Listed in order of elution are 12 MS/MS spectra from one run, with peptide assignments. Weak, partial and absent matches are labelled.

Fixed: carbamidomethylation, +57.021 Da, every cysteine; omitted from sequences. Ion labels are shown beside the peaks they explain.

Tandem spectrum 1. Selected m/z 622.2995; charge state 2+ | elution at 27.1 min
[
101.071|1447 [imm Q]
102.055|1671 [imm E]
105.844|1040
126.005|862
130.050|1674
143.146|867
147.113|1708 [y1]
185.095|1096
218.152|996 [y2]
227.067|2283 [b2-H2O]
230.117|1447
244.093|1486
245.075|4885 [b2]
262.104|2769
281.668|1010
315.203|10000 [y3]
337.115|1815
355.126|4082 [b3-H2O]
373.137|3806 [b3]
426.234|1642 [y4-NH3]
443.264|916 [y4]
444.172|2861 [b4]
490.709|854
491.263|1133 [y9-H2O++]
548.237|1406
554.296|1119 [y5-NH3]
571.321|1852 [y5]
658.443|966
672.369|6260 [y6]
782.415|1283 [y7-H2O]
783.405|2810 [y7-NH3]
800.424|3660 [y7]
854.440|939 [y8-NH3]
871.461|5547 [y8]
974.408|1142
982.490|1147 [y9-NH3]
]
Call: (+27.99)-SEQAQTQQPAK (prob. 90%)

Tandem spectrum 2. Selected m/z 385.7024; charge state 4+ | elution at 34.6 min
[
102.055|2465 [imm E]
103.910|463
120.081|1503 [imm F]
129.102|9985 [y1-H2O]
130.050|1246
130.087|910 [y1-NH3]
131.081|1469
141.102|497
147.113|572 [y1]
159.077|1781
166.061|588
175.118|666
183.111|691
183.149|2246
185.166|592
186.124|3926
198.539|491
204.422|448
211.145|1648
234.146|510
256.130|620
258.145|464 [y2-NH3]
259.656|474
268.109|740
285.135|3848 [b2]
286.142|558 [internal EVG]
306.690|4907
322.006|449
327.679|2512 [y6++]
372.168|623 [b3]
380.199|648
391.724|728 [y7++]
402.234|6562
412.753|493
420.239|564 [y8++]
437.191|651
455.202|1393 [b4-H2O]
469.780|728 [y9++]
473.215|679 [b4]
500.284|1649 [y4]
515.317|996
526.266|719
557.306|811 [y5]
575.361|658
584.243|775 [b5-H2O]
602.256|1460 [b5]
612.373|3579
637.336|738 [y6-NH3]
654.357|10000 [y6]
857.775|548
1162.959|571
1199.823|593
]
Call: FHSTEVGKPGPQQK (prob. 99%)

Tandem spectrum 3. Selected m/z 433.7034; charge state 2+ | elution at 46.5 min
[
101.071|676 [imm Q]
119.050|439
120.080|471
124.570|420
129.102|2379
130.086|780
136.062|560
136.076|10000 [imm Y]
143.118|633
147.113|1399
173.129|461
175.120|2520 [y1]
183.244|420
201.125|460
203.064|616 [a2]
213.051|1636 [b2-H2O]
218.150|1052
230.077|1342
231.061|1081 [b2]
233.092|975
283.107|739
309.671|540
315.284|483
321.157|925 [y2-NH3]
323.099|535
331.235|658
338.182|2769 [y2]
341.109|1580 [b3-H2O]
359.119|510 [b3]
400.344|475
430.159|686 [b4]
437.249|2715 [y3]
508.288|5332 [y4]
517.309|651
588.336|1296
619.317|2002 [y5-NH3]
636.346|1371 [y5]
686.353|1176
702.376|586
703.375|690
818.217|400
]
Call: (+27.99)-DSQAVYR (prob. 90%)

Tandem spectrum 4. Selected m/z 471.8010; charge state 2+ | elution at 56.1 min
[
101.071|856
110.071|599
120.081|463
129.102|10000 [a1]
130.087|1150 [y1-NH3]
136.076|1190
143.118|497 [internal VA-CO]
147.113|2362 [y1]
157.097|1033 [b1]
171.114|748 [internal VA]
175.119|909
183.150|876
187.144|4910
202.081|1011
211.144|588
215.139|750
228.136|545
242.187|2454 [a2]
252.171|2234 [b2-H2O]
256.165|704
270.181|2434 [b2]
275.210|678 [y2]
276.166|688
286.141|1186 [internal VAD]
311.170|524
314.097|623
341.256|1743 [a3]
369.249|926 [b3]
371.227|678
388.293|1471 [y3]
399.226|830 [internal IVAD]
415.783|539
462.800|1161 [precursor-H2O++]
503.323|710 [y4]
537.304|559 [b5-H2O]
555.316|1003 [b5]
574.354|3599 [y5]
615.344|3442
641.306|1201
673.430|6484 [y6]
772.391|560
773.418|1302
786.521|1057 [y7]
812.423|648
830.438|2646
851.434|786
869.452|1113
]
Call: (+27.99)-KIVADLKK (prob. 75%); alternatively K(+27.99)IVADLKK (prob. 15%)

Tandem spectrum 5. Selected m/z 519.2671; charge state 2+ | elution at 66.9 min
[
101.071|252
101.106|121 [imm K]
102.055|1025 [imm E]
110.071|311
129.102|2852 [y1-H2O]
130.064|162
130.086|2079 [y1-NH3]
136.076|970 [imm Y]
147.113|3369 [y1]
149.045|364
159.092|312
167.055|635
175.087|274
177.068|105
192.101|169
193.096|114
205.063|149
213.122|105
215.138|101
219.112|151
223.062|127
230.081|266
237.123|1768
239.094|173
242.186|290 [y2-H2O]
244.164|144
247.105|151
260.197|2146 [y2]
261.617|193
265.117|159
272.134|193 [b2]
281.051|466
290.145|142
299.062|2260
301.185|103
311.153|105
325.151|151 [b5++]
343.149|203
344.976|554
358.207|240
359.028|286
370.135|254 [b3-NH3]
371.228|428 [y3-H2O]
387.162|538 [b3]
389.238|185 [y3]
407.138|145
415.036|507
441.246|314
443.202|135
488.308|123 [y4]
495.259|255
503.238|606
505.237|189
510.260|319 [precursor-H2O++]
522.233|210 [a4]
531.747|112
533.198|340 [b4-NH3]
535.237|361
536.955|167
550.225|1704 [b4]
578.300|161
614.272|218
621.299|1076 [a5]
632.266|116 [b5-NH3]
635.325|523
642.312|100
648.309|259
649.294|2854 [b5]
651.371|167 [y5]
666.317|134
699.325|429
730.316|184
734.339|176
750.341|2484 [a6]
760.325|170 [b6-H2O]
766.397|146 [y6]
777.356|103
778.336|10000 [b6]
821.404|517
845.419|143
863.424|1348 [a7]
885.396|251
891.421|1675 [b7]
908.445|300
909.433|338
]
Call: (+27.99)-SRDYVELK (prob. 85%)

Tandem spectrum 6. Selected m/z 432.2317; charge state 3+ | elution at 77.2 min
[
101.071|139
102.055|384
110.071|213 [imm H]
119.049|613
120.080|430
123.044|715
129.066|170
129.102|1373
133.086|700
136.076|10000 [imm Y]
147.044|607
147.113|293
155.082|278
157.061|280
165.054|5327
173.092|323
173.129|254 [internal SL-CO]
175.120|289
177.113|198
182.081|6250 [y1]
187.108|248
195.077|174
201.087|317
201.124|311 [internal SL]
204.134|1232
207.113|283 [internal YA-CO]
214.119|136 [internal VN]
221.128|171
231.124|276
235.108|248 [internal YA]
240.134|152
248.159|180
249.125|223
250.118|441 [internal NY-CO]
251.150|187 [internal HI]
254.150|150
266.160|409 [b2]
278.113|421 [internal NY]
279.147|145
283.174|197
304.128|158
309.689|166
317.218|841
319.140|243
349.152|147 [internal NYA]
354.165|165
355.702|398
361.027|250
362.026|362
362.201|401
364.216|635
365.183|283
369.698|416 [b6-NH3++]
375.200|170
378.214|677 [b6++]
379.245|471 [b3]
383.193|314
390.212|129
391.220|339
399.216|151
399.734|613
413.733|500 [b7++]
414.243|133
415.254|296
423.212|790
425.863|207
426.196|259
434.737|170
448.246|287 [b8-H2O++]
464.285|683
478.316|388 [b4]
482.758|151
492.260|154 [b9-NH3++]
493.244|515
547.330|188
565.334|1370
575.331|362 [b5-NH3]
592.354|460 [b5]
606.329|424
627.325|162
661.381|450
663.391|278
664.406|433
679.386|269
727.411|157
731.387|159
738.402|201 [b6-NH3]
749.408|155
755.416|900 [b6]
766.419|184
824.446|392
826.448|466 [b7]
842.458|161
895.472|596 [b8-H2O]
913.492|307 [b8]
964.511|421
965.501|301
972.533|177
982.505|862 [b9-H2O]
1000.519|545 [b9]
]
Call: KHIVNYASSLY (prob. 99%)

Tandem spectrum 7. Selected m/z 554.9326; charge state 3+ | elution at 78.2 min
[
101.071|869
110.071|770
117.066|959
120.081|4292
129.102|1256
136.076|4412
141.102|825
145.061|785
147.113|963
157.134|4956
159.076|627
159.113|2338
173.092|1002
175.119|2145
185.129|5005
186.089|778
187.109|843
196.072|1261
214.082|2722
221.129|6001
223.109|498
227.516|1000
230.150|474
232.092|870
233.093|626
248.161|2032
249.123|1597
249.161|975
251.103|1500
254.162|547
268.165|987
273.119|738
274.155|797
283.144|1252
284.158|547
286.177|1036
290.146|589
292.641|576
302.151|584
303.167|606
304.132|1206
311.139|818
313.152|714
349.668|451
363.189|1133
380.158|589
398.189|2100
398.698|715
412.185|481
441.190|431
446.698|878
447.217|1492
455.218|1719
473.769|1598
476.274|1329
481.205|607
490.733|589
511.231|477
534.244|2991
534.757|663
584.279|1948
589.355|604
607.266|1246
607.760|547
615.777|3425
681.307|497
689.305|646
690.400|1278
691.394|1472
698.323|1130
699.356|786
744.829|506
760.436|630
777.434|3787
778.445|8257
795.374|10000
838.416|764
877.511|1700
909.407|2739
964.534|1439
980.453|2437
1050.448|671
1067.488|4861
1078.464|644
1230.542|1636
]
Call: unidentified

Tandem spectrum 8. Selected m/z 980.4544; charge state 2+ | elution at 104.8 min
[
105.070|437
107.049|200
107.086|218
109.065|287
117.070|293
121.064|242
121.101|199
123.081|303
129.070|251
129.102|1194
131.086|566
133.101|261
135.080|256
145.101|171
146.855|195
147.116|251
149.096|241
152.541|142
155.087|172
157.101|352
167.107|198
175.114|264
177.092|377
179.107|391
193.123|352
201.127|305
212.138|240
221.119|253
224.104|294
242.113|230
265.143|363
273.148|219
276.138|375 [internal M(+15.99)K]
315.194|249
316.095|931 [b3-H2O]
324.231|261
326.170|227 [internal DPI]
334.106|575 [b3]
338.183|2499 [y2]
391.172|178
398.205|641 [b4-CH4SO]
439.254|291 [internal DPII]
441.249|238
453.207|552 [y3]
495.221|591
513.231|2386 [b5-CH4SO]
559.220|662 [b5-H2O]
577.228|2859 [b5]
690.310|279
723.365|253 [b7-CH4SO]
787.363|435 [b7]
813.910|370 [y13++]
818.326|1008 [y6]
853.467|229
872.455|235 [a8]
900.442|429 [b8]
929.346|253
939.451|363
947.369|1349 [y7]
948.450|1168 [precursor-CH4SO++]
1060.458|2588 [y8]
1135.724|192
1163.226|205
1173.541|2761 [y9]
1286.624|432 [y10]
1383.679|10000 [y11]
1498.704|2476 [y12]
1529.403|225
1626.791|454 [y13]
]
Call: (+27.99)-GTM(+15.99)KDPIIIESYDDYR (prob. 85%)

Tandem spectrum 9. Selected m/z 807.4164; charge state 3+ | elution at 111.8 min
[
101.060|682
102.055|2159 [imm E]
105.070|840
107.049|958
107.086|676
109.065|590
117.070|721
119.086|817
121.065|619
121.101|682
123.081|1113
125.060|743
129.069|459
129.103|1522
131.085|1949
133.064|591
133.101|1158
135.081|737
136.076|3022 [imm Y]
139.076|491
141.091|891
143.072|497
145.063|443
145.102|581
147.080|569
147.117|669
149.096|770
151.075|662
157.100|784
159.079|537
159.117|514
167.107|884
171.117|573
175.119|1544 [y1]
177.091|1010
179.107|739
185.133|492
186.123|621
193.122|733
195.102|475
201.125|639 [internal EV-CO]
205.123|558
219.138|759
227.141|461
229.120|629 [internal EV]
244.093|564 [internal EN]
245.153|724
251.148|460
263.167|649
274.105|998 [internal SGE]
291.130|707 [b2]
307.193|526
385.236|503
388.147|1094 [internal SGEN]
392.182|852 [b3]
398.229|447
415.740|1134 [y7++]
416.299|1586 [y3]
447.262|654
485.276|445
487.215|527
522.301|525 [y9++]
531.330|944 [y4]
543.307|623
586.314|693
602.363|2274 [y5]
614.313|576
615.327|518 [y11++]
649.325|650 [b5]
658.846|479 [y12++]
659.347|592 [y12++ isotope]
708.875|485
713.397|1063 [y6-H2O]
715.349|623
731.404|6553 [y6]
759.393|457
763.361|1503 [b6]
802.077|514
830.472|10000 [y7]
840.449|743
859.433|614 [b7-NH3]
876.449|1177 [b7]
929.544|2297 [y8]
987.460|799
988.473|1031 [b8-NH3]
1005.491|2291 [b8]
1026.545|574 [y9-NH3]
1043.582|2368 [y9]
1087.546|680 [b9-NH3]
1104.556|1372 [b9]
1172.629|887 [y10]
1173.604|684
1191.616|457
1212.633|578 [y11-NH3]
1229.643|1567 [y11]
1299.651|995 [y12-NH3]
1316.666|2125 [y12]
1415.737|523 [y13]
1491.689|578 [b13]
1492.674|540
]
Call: (+27.99)-VYTKENLEVSGENVVEADLKR (prob. 90%)

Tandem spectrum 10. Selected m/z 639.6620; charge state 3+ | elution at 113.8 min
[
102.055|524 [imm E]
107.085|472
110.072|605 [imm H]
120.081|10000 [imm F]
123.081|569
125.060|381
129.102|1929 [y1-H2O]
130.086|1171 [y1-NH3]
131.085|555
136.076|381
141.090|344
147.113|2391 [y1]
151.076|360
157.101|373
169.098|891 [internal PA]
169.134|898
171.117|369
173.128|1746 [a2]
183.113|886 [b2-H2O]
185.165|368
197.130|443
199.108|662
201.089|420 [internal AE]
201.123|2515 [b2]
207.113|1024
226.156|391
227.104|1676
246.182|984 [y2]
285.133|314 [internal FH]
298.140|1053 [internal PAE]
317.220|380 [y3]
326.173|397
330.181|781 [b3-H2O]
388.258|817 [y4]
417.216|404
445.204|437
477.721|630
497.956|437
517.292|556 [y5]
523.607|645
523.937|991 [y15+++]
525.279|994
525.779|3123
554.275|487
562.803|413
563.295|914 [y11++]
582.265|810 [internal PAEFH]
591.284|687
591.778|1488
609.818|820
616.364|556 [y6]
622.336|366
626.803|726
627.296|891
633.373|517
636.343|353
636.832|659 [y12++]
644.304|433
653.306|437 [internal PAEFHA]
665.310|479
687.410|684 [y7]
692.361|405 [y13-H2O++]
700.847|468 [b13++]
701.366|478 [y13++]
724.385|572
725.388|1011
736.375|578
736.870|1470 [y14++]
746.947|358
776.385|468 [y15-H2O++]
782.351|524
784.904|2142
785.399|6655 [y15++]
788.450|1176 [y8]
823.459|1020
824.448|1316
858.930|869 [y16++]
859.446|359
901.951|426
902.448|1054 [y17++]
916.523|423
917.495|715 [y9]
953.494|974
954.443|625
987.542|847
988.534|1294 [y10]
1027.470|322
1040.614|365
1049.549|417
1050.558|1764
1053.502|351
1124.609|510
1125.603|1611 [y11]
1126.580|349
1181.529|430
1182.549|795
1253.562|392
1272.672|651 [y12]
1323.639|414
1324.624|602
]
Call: ISFPAEFHAQ(+0.98)TAVEAAVK (prob. 98%)

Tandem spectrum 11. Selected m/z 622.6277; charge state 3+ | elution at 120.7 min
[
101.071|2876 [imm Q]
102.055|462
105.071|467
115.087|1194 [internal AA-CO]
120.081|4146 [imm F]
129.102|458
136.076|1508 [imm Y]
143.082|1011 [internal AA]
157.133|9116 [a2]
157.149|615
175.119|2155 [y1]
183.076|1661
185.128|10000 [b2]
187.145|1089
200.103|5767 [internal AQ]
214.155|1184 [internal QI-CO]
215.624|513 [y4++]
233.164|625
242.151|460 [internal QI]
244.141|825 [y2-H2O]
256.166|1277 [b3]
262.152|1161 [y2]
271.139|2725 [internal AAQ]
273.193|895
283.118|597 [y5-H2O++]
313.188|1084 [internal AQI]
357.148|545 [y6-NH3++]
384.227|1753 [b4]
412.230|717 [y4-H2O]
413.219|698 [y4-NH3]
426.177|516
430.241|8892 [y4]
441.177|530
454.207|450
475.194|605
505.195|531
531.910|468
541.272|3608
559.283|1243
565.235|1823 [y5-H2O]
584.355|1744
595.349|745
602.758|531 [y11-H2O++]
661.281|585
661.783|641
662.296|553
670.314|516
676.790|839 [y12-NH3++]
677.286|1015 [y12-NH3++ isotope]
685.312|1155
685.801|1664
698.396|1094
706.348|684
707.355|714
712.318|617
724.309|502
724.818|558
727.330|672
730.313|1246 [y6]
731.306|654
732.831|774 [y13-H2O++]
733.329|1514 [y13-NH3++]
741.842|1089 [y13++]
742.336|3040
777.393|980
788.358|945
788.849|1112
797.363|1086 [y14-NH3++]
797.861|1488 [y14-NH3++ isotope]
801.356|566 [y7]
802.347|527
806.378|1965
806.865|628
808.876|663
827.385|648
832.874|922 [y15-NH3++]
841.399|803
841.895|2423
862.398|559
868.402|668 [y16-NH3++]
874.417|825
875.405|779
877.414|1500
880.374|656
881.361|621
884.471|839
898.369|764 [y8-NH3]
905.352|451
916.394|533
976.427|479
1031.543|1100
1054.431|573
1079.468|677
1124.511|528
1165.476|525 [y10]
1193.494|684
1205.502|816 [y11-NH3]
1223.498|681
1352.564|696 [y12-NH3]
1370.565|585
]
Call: LAAQIFGSYNAFEPASR with an aluminium ion in place of three protons (+23.958 Da); the site is not settled (prob. 90%)

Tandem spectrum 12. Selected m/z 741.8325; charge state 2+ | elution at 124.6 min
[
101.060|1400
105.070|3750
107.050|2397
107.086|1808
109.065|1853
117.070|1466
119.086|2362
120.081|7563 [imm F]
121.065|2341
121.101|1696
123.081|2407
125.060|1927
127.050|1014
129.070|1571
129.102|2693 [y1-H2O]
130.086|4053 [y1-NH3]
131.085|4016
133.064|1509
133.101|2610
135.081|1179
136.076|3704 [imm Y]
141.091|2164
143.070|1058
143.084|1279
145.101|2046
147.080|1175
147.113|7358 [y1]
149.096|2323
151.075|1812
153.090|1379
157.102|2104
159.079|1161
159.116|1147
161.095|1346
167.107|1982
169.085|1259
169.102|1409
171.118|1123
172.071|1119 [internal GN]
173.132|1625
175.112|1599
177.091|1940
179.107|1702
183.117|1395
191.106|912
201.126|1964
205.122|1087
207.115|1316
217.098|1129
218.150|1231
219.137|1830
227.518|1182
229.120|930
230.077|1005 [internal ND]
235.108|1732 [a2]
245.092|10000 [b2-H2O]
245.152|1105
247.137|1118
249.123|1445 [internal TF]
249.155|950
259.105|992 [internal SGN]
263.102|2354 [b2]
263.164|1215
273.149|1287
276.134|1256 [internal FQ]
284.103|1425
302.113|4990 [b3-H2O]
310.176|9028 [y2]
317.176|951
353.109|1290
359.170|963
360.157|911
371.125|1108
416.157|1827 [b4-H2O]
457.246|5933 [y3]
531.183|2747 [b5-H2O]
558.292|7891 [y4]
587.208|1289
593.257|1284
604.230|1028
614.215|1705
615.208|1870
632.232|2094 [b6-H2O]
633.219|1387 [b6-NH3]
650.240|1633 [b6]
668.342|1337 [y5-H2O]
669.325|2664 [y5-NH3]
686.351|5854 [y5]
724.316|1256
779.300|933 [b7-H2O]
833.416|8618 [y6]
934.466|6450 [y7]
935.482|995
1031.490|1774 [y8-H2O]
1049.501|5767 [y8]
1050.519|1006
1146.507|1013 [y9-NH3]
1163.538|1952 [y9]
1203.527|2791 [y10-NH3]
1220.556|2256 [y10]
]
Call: (+27.99)-FSGNDTFQTFYK (prob. 70%); alternatively FS(+27.99)GNDTFQTFYK (prob. 15%)

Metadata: Sample source (organism): Saccharomyces cerevisiae. Conditions of this sample: material: mitochondria. Digestion protease: trypsin. Recorded on Orbitrap Exploris 480.